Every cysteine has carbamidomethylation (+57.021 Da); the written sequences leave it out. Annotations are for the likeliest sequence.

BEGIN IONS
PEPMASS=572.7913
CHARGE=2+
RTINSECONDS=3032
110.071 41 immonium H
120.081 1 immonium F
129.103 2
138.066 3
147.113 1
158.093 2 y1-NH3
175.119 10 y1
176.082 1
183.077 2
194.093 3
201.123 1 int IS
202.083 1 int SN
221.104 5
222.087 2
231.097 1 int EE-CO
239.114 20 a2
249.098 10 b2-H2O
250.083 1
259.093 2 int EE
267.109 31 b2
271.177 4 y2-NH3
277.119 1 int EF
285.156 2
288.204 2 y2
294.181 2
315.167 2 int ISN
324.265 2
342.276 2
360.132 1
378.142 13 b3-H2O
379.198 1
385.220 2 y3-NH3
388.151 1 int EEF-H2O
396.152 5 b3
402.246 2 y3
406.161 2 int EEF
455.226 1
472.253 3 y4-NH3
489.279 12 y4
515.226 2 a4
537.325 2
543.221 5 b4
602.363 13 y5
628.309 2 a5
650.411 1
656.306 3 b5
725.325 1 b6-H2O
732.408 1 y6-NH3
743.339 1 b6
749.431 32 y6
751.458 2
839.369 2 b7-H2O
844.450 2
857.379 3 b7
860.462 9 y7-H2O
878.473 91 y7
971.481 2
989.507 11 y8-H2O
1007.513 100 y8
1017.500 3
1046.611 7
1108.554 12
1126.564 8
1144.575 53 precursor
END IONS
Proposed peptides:
  HEEFISNIR, probability 99%
Elemental formula: C50H77N15O16 | Monoisotopic mass: 1143.5673 Da | Precursor mass error: +0.7 ppm | Intensity explained: 87% | Bond coverage: 8 of 8 | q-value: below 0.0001 | From protein: C2HC/C3H-type domain-containing protein (g.35379, A0A1B6F175) | Residues: 294-302 | Residues whose order the peaks leave open: none

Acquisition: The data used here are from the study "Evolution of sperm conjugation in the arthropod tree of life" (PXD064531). Proteins were subjected to digestion with trypsin. MS instrument: Orbitrap Fusion Lumos.